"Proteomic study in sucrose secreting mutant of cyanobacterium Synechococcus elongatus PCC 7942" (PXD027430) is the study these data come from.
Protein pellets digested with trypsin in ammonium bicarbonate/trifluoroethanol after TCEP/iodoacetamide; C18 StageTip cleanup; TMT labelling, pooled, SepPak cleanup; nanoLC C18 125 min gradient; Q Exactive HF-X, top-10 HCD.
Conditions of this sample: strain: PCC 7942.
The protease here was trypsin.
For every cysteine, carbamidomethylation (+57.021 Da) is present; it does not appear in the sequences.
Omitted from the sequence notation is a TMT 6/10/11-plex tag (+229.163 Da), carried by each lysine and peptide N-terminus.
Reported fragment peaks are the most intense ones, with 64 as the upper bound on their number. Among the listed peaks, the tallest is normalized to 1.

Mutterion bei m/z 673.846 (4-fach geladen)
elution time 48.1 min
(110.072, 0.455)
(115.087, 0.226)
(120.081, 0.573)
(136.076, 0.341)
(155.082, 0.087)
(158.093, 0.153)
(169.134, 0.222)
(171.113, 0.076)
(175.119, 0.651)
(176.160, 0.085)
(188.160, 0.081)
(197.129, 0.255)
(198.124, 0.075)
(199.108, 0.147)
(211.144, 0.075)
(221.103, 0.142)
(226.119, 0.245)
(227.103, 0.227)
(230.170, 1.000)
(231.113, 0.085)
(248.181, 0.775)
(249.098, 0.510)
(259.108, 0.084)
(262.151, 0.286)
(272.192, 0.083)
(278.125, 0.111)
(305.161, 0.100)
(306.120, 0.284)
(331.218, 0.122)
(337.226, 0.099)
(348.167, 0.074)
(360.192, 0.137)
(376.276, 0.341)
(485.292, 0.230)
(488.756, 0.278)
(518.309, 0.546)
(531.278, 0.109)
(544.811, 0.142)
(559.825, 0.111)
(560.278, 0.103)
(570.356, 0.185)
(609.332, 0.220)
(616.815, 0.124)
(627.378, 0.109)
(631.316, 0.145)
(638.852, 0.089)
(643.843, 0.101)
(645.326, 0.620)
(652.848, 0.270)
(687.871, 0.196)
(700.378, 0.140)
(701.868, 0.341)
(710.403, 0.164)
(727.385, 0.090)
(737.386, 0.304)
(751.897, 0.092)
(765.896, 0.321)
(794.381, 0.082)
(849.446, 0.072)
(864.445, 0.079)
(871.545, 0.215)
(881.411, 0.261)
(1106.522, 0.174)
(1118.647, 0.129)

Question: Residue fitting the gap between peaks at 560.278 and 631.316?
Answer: The observed gap, 71.038, agrees with the residue mass of alanine (A), 71.037.

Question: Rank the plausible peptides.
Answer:
* QRFAEDQQGLALPQSYANAAER: very strong, 99%

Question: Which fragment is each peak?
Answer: imm F (120.081) | imm Y (136.076) | y1-NH3 (158.093) | y1 (175.119) | intact tag (230.170) | b6++ (488.756) | y5 (560.278) | b8++ (616.815) | y6 (631.316) | b9++ (645.326) | b10++ (701.868) | b11++ (737.386) | y7 (794.381) | y8 (881.411) | y10 (1106.522)